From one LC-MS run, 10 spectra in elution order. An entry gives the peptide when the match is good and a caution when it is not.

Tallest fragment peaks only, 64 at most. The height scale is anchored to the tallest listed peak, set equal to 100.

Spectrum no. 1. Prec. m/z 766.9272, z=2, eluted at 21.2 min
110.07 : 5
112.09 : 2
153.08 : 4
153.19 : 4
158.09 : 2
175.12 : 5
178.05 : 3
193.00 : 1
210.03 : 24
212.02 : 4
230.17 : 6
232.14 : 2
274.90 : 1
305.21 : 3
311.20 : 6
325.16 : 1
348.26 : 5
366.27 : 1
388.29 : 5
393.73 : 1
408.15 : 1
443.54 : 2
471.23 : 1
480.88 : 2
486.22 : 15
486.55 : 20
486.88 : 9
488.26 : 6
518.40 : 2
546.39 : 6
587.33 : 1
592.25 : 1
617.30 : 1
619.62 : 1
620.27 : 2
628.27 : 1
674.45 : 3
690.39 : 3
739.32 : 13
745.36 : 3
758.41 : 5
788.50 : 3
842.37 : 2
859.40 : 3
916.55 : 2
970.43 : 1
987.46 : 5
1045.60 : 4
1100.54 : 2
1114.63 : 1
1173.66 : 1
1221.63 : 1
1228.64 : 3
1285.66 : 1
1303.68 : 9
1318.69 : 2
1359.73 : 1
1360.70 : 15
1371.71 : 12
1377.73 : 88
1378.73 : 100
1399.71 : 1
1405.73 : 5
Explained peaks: 112.09 -> imm(R-NH3), 158.09 -> y1-NH3, 175.12 -> y1, 232.14 -> y2, 305.21 -> intact tag, 471.23 -> y4-NH3, 488.26 -> y4, 518.40 -> a2, 546.39 -> b2, 587.33 -> b7²⁺, 617.30 -> y5, 674.45 -> b3, 745.36 -> y6, 758.41 -> p-NH3²⁺, 788.50 -> b4, 842.37 -> y7-NH3, 859.40 -> y7, 916.55 -> b5, 970.43 -> y8-NH3, 987.46 -> y8, 1045.60 -> b6, 1100.54 -> y9, 1173.66 -> b7
Matches:
#1 K[TMTpro]IQNQEQQGR, fair, 80%
#2 [TMTpro]-KIQNQEQQGR, speculative, 5%
These differ only in where the modification sits.
Species: Mus musculus

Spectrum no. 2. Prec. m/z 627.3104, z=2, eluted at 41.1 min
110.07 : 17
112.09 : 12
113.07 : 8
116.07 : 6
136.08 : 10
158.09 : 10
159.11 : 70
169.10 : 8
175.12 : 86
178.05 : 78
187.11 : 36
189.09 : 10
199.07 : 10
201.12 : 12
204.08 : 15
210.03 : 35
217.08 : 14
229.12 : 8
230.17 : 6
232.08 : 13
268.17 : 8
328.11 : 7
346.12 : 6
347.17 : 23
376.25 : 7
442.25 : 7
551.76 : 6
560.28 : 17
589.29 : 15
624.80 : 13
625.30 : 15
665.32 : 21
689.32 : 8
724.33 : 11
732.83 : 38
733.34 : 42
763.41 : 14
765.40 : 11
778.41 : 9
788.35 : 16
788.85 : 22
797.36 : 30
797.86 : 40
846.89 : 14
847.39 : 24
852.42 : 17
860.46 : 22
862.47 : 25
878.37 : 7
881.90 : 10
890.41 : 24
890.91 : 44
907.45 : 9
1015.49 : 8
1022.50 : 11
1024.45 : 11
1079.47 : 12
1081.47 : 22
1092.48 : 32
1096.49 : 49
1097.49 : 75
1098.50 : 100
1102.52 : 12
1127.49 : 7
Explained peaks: 112.09 -> imm(R-NH3), 158.09 -> y1-NH3, 175.12 -> y1, 347.17 -> y3, 376.25 -> b1, 589.29 -> y5, 665.32 -> b3, 778.41 -> b4, 878.37 -> y7, 907.45 -> b5
Matches:
#1 [TMTpro]-AC[Carbamidomethyl]ELEGDR, tentative, 40%
#2 other, tentative, 60%

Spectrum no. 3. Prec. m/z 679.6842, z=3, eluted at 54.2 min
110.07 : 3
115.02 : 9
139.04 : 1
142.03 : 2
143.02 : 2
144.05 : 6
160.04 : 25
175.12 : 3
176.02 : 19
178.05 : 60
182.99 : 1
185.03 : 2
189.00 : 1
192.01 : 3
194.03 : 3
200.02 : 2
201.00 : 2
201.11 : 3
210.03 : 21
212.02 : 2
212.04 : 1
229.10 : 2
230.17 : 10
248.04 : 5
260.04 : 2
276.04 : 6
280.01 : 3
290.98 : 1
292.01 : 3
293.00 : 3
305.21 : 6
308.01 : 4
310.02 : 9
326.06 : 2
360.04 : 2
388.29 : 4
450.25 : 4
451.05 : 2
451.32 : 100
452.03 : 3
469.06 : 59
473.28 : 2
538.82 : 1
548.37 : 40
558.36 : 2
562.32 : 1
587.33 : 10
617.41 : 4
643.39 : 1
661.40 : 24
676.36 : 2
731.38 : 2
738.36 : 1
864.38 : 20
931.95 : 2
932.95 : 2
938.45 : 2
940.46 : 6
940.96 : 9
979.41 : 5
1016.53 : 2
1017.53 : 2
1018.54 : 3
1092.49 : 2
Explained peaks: 175.12 -> y1, 305.21 -> intact tag, 473.28 -> b5²⁺, 562.32 -> b2, 587.33 -> b7²⁺, 676.36 -> b3, 731.38 -> b10²⁺, 738.36 -> y12²⁺, 864.38 -> y7, 979.41 -> y8, 1092.49 -> y9
Matches:
#1 [TMTpro]-QENIRIN[Deamidated]GC[Carbamidomethyl]AIQC[Carbamidomethyl]R, fair, 70%
#2 other, speculative, 30%

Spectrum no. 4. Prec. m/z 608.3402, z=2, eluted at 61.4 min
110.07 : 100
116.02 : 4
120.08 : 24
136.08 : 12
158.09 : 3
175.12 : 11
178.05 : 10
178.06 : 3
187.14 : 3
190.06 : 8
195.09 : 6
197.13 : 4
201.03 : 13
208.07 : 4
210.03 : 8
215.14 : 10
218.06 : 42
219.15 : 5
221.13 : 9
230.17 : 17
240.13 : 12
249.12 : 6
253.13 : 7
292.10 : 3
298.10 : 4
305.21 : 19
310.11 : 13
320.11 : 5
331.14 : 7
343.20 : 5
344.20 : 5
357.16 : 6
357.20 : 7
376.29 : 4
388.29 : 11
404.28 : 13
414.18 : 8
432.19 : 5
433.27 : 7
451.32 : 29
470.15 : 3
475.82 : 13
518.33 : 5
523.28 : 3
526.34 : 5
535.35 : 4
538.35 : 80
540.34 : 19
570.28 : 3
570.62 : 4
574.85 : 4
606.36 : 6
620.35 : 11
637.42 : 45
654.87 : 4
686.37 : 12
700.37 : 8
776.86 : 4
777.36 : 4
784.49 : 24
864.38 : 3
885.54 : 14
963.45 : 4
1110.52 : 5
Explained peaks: 120.08 -> imm(F), 190.06 -> a2, 218.06 -> b2, 305.21 -> intact tag, 331.14 -> b3, 414.18 -> b4-H2O, 432.19 -> b4, 451.32 -> y1, 538.35 -> y2, 637.42 -> y3, 784.49 -> y4, 885.54 -> y5
Matches:
#1 GC[Carbamidomethyl]LTFVSK[TMTpro], firm, 99%
Modified residues: carbamidomethylation on C2 and a TMTpro tag on K8
Chemical formula: C48[13C]7H91N11[15N]2O15S
Species: Mus musculus

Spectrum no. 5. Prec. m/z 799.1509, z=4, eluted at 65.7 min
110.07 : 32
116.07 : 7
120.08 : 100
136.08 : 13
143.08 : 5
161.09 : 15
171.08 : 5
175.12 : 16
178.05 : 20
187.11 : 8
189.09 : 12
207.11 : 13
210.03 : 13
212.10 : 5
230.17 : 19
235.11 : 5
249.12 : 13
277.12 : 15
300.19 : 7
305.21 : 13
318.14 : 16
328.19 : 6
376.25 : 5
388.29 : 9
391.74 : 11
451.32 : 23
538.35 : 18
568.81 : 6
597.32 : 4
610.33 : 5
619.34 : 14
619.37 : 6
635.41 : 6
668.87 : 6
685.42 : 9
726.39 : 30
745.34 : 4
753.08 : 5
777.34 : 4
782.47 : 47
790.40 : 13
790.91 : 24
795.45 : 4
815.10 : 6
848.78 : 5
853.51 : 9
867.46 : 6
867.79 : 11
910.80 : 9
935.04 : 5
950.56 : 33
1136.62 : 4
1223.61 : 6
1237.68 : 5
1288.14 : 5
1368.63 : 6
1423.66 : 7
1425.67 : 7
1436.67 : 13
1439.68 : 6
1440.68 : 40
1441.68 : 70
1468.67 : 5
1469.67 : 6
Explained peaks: 110.07 -> imm(H), 120.08 -> imm(F), 161.09 -> a2, 171.08 -> b2-H2O, 189.09 -> b2, 305.21 -> intact tag, 318.14 -> b3-H2O, 391.74 -> y4²⁺, 451.32 -> y1, 538.35 -> y2, 685.42 -> y3, 782.47 -> y4, 853.51 -> y5, 867.46 -> y18³⁺, 867.79 -> y18³⁺ iso1, 950.56 -> y6
Matches:
#1 TSFEEGTGEC[Carbamidomethyl]EVFSK[TMTpro]NHPAPFSK[TMTpro], good, 90%
Modified residues: carbamidomethylation on C10, a TMTpro tag on K15 and a TMTpro tag on K23
Chemical formula: C129[13C]14H215N31[15N]4O45S
Species: Mus musculus

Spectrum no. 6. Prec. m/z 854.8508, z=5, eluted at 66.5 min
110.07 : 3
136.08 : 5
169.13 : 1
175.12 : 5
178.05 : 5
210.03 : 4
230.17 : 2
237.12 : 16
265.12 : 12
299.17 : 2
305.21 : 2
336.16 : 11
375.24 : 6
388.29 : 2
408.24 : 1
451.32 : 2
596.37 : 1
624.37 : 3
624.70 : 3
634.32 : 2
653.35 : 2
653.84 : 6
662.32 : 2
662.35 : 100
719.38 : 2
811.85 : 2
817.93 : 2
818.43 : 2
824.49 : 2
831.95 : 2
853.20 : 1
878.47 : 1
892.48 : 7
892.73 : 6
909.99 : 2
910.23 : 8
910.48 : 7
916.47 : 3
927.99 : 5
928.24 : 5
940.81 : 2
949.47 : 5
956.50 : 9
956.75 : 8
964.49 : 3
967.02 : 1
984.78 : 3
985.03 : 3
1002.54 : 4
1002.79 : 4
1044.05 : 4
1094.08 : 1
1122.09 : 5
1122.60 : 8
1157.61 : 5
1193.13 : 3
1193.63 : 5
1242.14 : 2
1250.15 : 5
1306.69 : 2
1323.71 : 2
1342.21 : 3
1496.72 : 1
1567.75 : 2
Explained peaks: 136.08 -> imm(Y), 175.12 -> y1, 237.12 -> a2, 265.12 -> b2, 299.17 -> internal-ALN, 305.21 -> intact tag, 336.16 -> b3, 375.24 -> y3, 408.24 -> internal-PPGR, 634.32 -> b6, 653.35 -> y12-H2O²⁺, 653.84 -> y12-NH3²⁺, 662.35 -> y12²⁺, 817.93 -> y15²⁺, 818.43 -> y15²⁺ iso1, 916.47 -> y8, 1306.69 -> y12-NH3, 1323.71 -> y12
Matches:
#1 TYALNAAGVSK[TMTpro]ASEASRPIMAQNPVDPPGRPEVTDVTR, tentative, 60%
#2 other, tentative, 40%

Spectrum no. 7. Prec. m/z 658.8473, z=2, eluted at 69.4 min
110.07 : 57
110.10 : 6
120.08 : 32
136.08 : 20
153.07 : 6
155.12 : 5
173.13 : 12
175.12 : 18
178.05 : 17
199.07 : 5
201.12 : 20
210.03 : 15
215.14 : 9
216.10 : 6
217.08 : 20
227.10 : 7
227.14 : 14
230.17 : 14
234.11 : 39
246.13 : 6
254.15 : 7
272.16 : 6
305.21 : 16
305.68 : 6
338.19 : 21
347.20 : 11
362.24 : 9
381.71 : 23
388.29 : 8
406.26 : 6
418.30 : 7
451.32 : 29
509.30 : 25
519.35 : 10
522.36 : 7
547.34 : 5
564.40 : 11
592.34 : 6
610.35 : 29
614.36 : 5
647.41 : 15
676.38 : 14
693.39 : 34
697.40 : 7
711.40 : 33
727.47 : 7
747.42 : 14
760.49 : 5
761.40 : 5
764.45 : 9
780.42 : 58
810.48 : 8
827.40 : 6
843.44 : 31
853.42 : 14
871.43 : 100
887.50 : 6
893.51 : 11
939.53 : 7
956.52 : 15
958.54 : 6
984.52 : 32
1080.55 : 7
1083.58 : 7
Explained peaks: 120.08 -> imm(F), 216.10 -> y2-H2O, 217.08 -> y2-NH3, 234.11 -> y2, 305.21 -> intact tag, 362.24 -> b1, 509.30 -> b2, 592.34 -> b3-H2O, 610.35 -> b3, 693.39 -> b4-H2O, 711.40 -> b4, 843.44 -> a5, 853.42 -> b5-H2O, 871.43 -> b5, 956.52 -> a6, 984.52 -> b6, 1083.58 -> b7
Matches:
#1 [TMTpro]-GFTTC[Carbamidomethyl]IVTN, firm, 99%
Modified residues: a TMTpro tag on the N-terminus and carbamidomethylation on C5
Chemical formula: C51[13C]7H94N12[15N]2O18S
Species: Mus musculus

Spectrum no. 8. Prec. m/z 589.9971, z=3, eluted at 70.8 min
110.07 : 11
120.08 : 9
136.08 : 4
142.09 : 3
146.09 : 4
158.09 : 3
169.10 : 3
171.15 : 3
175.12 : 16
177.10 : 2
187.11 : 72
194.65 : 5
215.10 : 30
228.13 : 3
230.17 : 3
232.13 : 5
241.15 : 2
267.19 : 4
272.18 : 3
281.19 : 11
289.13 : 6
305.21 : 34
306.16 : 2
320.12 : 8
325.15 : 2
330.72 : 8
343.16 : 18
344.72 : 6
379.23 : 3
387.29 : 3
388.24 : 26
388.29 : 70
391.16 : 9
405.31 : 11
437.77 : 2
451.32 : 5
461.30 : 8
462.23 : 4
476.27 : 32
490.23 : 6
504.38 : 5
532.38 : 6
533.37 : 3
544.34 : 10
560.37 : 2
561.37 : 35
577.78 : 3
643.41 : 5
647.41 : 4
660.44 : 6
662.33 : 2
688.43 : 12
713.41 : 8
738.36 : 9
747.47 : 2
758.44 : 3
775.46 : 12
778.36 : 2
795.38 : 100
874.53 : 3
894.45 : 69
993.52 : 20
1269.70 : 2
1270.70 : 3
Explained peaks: 120.08 -> imm(F), 158.09 -> y1-NH3, 175.12 -> y1, 187.11 -> a2, 215.10 -> b2, 228.13 -> internal-VQ, 289.13 -> y2-NH3, 305.21 -> intact tag, 306.16 -> y2, 320.12 -> internal-GFD, 325.15 -> b3-H2O, 343.16 -> b3, 379.23 -> b4-H2O²⁺, 388.24 -> b4²⁺, 391.16 -> internal-GFDA, 437.77 -> b5²⁺, 476.27 -> y4, 504.38 -> internal-K[TMTpro]V-CO, 532.38 -> internal-K[TMTpro]V, 533.37 -> internal-QK[TMTpro]-CO, 561.37 -> internal-QK[TMTpro], 660.44 -> internal-VQK[TMTpro], 713.41 -> y10²⁺, 738.36 -> y6, 747.47 -> a4, 758.44 -> b4-NH3, 775.46 -> b4, 778.36 -> y7-NH3, 795.38 -> y7, 874.53 -> b5, 894.45 -> y8, 993.52 -> y9
Matches:
#1 DVQK[TMTpro]VVGFDAVMR, firm, 99%
Modified residues: a TMTpro tag on K4
Chemical formula: C72[13C]7H131N19[15N]2O22S
Species: Mus musculus

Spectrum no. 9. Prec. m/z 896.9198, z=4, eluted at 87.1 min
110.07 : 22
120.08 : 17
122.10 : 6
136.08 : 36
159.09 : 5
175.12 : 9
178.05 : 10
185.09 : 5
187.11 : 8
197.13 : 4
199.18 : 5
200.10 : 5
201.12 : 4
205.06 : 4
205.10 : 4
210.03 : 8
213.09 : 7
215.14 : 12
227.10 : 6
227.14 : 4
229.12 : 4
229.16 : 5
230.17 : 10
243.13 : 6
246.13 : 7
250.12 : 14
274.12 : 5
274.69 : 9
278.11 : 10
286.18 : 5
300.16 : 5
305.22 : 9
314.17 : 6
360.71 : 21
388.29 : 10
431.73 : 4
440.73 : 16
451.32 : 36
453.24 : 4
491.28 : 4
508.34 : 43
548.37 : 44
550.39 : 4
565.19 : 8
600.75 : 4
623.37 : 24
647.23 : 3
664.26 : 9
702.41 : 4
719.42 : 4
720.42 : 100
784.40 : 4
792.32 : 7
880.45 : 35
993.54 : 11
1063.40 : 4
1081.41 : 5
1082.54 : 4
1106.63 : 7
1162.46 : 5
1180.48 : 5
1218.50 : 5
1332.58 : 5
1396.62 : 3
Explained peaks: 136.08 -> imm(Y), 185.09 -> internal-PD-CO, 187.11 -> internal-SV, 200.10 -> internal-AQ, 201.12 -> internal-SL, 213.09 -> internal-PD, 246.13 -> internal-IC[Carbamidomethyl]-CO, 250.12 -> a2, 274.12 -> internal-IC[Carbamidomethyl], 278.11 -> b2, 305.22 -> intact tag, 360.71 -> y4²⁺, 431.73 -> y5-H2O²⁺, 440.73 -> y5²⁺, 451.32 -> y1, 508.34 -> y2, 565.19 -> b5, 623.37 -> y3, 647.23 -> b6-NH3, 664.26 -> b6, 702.41 -> y4-H2O, 720.42 -> y4, 792.32 -> b7, 880.45 -> y5, 993.54 -> y6, 1063.40 -> b10-H2O, 1081.41 -> b10, 1106.63 -> y7, 1162.46 -> b11-H2O, 1180.48 -> b11
Matches:
#1 NYDGDVQSDSVAQGYGSLGMM[Oxidation]TSVLIC[Carbamidomethyl]PDGK[TMTpro], tentative, 45%
#2 NYDGDVQSDSVAQGYGSLGM[Oxidation]MTSVLIC[Carbamidomethyl]PDGK[TMTpro], tentative, 40%
These differ only in where the modification sits.
Species: Mus musculus

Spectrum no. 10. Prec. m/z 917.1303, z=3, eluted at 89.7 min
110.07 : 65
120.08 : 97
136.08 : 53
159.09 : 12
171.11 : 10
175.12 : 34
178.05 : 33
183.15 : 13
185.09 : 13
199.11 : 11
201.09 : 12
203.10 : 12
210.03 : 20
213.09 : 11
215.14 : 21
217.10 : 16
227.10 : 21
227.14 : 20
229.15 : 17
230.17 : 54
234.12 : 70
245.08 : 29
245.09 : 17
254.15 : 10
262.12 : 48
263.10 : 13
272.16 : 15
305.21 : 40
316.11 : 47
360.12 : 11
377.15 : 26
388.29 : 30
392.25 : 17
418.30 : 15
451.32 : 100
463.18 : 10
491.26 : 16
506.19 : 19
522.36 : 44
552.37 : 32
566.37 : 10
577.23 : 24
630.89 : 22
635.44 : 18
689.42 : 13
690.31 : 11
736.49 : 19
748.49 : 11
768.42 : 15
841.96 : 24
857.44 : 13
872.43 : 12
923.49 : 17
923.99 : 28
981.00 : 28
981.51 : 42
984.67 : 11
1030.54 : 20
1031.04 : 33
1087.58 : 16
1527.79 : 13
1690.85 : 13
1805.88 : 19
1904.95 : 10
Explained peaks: 120.08 -> imm(F), 136.08 -> imm(Y), 201.09 -> internal-EA, 234.12 -> a2, 245.08 -> internal-DE, 245.09 -> b2-NH3, 262.12 -> b2, 263.10 -> internal-FD, 305.21 -> intact tag, 316.11 -> internal-DEA, 360.12 -> b3-NH3, 377.15 -> b3, 451.32 -> y1, 463.18 -> internal-FDEA, 506.19 -> b4, 552.37 -> y2, 566.37 -> y4²⁺, 577.23 -> b5, 630.89 -> y5²⁺, 690.31 -> b6, 768.42 -> y7²⁺, 841.96 -> y8²⁺, 923.49 -> y9²⁺, 923.99 -> y9²⁺ iso1, 981.00 -> y10²⁺, 981.51 -> y10²⁺ iso1, 984.67 -> y3, 1030.54 -> y11²⁺, 1031.04 -> y11²⁺ iso1
Matches:
#1 NFDEALVDYFC[Carbamidomethyl]DEFK[TMTpro]TK[TMTpro], firm, 99%
Modified residues: carbamidomethylation on C11, a TMTpro tag on K15 and a TMTpro tag on K17
Chemical formula: C113[13C]14H187N23[15N]4O38S
Species: Mus musculus

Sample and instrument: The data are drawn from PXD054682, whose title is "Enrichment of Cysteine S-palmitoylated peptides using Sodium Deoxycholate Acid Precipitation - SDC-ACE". Organisms in this study: Acyrthosiphon pisum and Mus musculus. Protein cleavage by trypsin. Precursors were fragmented using HCD.